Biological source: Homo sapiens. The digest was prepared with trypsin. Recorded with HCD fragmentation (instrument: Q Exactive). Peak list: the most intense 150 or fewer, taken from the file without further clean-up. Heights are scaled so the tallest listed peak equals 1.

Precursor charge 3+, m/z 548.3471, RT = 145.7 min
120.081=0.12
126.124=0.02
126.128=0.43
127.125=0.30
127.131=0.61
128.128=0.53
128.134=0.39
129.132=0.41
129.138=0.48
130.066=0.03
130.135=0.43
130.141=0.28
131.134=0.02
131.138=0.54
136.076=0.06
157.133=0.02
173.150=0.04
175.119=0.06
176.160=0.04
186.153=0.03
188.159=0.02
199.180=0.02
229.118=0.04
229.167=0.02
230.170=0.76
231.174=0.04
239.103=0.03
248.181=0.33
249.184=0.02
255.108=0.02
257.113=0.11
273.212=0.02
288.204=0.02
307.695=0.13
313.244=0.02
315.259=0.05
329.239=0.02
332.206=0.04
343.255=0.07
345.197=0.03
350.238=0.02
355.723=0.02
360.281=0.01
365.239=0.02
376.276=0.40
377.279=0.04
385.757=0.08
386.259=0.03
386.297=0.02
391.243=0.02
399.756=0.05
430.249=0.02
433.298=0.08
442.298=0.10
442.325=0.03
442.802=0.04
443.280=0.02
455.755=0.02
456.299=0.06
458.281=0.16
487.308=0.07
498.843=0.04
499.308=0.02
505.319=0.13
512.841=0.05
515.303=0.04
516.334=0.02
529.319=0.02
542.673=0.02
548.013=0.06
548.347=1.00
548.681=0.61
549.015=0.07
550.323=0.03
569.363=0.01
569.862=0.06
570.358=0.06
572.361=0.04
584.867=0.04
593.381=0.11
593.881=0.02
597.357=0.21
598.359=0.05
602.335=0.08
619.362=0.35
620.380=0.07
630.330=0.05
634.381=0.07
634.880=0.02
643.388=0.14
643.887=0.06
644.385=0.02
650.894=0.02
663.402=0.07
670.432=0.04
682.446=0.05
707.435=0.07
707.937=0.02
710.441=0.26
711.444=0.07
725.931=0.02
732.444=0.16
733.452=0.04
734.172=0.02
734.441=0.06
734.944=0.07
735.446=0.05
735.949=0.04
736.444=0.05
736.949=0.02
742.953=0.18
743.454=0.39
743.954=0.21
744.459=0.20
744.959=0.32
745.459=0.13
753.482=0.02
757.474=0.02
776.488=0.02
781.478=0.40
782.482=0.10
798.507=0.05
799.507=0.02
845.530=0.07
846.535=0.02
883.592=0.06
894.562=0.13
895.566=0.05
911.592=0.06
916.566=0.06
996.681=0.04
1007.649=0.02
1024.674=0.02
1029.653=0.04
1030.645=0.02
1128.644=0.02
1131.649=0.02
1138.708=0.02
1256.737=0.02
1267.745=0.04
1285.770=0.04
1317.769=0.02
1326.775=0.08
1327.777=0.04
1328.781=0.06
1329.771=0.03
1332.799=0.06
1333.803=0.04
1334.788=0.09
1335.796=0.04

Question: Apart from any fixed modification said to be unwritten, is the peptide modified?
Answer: Yes. Present: a TMT 6/10/11-plex tag on the N-terminus and a TMT 6/10/11-plex tag on K10.

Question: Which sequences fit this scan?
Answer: [TMT6plex]-IDRLALLNEK[TMT6plex]
Confidence in the match: very high

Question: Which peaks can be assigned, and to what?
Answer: reporter ion at 126.12, reporter ion at 126.13, reporter ion at 127.13, reporter ion at 127.13, reporter ion at 128.13, reporter ion at 128.13, reporter ion at 129.13, reporter ion at 129.14, reporter ion at 130.14, reporter ion at 130.14, reporter ion at 131.13, reporter ion at 131.14, tag ion at 230.17, tag ion isotope at 231.17, b3^2+ at 307.70, a1 at 315.26, b1 at 343.26, b4-17^2+ at 355.72, y1 at 376.28, y1 isotope at 377.28, b5-17^2+ at 391.24, b5^2+ at 399.76, b6^2+ at 456.30, b2 at 458.28, y2-18 at 487.31, y2 at 505.32, b7^2+ at 512.84, precursor-17^3+ at 542.67, precursor^3+ at 548.35, precursor^3+ isotope at 548.68, precursor^3+ 2nd isotope at 549.02, b8^2+ at 569.86, y8-17^2+ at 584.87, y8^2+ at 593.38, y8^2+ isotope at 593.88, b3-17 at 597.36, b3-17 isotope at 598.36, y3-17 at 602.34, y3 at 619.36, b9^2+ at 634.38, b9^2+ isotope at 634.88, y9^2+ at 650.89, b4-17 at 710.44, b4-17 isotope at 711.44, y4 at 732.44, y4 isotope at 733.45, b5-17 at 781.48, b5-17 isotope at 782.48, b5 at 798.51, b5 isotope at 799.51, y5 at 845.53, y5 isotope at 846.54, a6 at 883.59, b6-17 at 894.56, b6-17 isotope at 895.57, b6 at 911.59, y6 at 916.57, a7 at 996.68, b7-17 at 1007.65, b7 at 1024.67, y7 at 1029.65, b8 at 1138.71

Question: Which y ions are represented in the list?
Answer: y1, y2, y3, y4, y5, y6, y7, y8 and y9.

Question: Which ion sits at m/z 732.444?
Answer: Peak m/z 732.444 -> y4: the last 4 residues (LNEK), charge 1+.

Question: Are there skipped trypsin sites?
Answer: 1, on the C-terminal side of R3.